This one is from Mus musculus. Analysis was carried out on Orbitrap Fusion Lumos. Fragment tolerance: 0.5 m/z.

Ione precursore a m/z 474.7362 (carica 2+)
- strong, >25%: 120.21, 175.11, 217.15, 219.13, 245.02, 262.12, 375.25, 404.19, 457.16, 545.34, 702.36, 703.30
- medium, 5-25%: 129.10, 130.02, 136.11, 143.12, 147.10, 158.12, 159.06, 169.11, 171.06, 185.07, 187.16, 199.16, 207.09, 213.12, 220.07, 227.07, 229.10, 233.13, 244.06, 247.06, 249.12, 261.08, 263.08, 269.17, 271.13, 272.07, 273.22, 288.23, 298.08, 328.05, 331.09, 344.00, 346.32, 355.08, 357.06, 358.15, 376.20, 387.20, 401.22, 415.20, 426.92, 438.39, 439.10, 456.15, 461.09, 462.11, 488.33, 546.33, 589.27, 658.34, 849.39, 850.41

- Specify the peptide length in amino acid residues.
  Residues: 8.

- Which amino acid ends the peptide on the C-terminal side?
  Arginine (R).

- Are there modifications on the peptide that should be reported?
  Yes; phosphorylation on S2.

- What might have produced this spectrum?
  {"VS(ph)HVALSR": "99%"}

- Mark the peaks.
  [(175.11, "y1"), (262.12, "y2"), (375.25, "y3"), (545.34, "y5"), (273.22, "y5(2+)"), (849.39, "y7"), (404.19, "b3"), (158.12, "y1-NH3"), (169.11, "b2-H3PO4"), (249.12, "b2-H2O"), (589.27, "b6-H3PO4"), (546.33, "y5 M+1"), (850.41, "y7 M+1")]

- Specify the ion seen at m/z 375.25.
  m/z 375.25 corresponds to y3, i.e. the last 3 residues (LSR), charge 1+.

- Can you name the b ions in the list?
  b3.